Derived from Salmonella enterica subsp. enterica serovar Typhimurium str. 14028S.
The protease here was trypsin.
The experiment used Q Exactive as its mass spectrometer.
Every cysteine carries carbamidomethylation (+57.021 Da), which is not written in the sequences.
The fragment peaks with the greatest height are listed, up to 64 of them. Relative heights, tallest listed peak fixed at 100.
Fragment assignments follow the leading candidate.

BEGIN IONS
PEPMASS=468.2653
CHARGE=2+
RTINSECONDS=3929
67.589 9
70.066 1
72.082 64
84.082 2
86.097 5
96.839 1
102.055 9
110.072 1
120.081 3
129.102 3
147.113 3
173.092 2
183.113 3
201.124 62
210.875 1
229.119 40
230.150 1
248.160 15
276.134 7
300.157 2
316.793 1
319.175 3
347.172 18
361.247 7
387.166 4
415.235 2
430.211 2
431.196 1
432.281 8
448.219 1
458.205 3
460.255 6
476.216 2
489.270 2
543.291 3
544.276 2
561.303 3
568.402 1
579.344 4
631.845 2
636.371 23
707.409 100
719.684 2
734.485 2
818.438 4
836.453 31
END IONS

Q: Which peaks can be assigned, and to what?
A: immonium V = 72.082; immonium K-NH3 = 84.082; immonium L/I = 86.097; immonium E = 102.055; immonium F = 120.081; y1-H2O = 129.102; y1 = 147.113; a2 = 201.124; b2 = 229.119; y2-H2O = 230.150; y2 = 248.160; int AGF = 276.134; b3 = 300.157; int AGFA = 347.172; y3 = 361.247; y4 = 432.281; y5 = 579.344; y6 = 636.371; y7 = 707.409; y8-H2O = 818.438; y8 = 836.453

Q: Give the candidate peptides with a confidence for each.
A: VEAGFAITK (prob. 99%)

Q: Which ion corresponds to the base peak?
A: m/z 707.409 is labelled y7, which refers to the last 7 residues (AGFAITK), charge 1+.

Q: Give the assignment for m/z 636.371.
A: The ion y6 gives the peak at m/z 636.371; it corresponds to the last 6 residues (GFAITK), charge 1+.

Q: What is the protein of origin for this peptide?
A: Peroxiredoxin OsmC (osmC, A0A0F6B1H5, Salmonella typhimurium), residues 89 to 97 (shared; other genes: 7).

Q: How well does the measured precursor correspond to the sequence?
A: The calculated m/z comes out at 468.2635, for an error of +3.9 ppm.